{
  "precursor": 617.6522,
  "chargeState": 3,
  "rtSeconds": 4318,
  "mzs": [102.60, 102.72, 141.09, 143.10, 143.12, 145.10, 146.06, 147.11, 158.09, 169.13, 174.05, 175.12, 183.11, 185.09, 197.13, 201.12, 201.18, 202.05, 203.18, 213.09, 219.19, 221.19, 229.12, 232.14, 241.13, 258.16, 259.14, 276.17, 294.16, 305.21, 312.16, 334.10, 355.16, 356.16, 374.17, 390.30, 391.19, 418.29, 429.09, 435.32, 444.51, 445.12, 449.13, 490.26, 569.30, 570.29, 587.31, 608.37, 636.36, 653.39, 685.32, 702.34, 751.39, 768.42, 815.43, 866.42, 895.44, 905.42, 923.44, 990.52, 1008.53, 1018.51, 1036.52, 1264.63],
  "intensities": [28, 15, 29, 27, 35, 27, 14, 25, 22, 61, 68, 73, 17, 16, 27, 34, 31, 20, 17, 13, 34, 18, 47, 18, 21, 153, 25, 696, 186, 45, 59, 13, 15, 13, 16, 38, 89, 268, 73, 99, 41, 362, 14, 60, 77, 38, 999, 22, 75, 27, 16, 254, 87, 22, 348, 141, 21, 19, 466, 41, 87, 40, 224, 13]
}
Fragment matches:
y1+: 175.12
y2+: 276.17
y3+: 391.19
y4+: 490.26
y5+: 587.31
y5++: 294.16
y6+: 702.34
y7+: 815.43
b1+: 418.29
b2+: 636.36
b3+: 751.39
b4+: 866.42
b5+: 923.44
b6+: 1036.52
b8+: 1264.63
y1-NH3+: 158.09
y2-H2O+: 258.16
y2-NH3+: 259.14
y3-NH3+: 374.17
y5-H2O+: 569.30
y5-NH3+: 570.29
y6-NH3+: 685.32
b5-H2O+: 905.42
b6-H2O+: 1018.51
a1+: 390.30
a2+: 608.37
a5+: 895.44
a6+: 1008.53
internal PV-CO: 169.13
internal DP-CO: 185.09
internal PV: 197.13
internal ID-CO: 201.12
internal DP: 213.09
internal ID: 229.12
internal DPV: 312.16
internal W[Dioxidation]D: 334.10
internal W[Dioxidation]DD: 449.13
cleaved tag: 305.21
First choice: [iTRAQ8plex]-LW[Dioxidation]DDGIIDPVDTR - 0.90
Formula: C74[13C]7H127N20[15N]O28 | Monoisotopic mass: 1849.9365 Da | Mass error: -0.9 ppm | Bonds covered: 12 of 12 | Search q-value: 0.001 | Source protein: Methylcrotonoyl-CoA carboxylase beta chain, mitochondrial (Mccc2, Q5XIT9) | Observed mass: 1849.935 Da | Stretches of unproven order: none

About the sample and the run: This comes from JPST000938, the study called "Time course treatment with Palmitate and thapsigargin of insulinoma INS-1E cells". Sample species: Rattus rattus. Sample details: material: INS-1E insulinoma cells; strain: INS-1E. Digestion enzyme: trypsin. How were the spectra acquired? On LTQ Orbitrap Velos, using HCD.